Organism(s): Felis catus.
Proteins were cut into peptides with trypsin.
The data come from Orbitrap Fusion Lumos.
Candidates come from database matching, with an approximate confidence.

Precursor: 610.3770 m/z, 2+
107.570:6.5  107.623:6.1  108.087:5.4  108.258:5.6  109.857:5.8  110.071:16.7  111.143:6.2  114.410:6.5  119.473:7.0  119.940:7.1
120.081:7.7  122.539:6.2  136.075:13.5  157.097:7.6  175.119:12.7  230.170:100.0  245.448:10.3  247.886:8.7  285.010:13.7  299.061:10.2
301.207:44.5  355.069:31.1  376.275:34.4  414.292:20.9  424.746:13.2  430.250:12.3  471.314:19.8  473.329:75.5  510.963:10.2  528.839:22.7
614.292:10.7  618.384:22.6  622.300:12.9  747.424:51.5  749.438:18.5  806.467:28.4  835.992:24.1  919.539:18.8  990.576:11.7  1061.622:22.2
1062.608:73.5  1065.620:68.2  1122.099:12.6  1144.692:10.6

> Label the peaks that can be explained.
y1 +K(+229.16) at 376.275, y2 +P at 473.329, y4 +FE at 749.438, y5 +G at 806.467, y6 +L at 919.539, b1 +(+229.16)-A at 301.207, b2 +L at 414.292, b3 +G at 471.314, b4 +F at 618.384, b5 +E at 747.424, Imm-F at 120.081, tag ion at 230.170

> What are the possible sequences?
{"(+229.16)-ALGFEPK(+229.16)": 0.99}

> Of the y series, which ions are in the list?
y1, y2, y4, y5 and y6.

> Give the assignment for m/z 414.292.
Ion b2 is the peak at m/z 414.292: the first 2 residues (AL), charge 1+.

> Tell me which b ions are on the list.
b1, b2, b3, b4 and b5.